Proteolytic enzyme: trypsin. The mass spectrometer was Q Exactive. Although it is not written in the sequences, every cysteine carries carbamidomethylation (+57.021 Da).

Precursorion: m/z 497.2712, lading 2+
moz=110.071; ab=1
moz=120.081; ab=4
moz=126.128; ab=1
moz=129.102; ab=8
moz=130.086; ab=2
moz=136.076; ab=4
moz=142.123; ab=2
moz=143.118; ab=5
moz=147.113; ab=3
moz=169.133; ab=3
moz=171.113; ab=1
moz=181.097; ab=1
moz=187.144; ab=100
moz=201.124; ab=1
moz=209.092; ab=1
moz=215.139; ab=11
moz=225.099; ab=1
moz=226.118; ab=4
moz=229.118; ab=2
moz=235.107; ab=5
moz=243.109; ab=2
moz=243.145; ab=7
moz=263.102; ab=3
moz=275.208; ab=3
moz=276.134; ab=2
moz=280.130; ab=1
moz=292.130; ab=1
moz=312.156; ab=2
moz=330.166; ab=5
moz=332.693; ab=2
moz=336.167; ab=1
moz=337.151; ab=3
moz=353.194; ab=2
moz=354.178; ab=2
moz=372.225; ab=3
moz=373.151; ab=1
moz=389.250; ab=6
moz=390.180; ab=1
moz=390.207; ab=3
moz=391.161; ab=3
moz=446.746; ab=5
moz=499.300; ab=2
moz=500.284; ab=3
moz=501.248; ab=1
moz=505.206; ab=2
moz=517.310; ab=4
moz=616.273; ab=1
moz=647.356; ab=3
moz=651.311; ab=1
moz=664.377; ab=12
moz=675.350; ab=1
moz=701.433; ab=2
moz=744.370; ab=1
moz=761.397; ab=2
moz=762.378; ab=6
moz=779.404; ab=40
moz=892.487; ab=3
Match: TLDFQNKK 99%
PTMs: none
Formula: C44H72N12O14
Precursor error: -1.3 ppm
Matched intensity: 85%
Cleavages seen: 7 of 7
Observed mass: 992.528 Da
Order not fixed by the main ion series: none
Explained peaks: imm F (120.081), y1-H2O (129.102), y1-NH3 (130.086), y1 (147.113), a2 (187.144), internal LD-CO (201.124), b2 (215.139), internal LD (229.118), internal DF-CO (235.107), internal QN (243.109), internal NK (243.145), internal DF (263.102), y2 (275.208), internal FQ (276.134), b3-H2O (312.156), b3 (330.166), y5++ (332.693), y3-NH3 (372.225), y3 (389.250), internal FQN (390.180), y6++ (390.207), internal DFQ (391.161), y7++ (446.746), y4-H2O (499.300), y4-NH3 (500.284), internal DFQN (505.206), y4 (517.310), y5-NH3 (647.356), y5 (664.377), y6-H2O (761.397), y6-NH3 (762.378), y6 (779.404), y7 (892.487)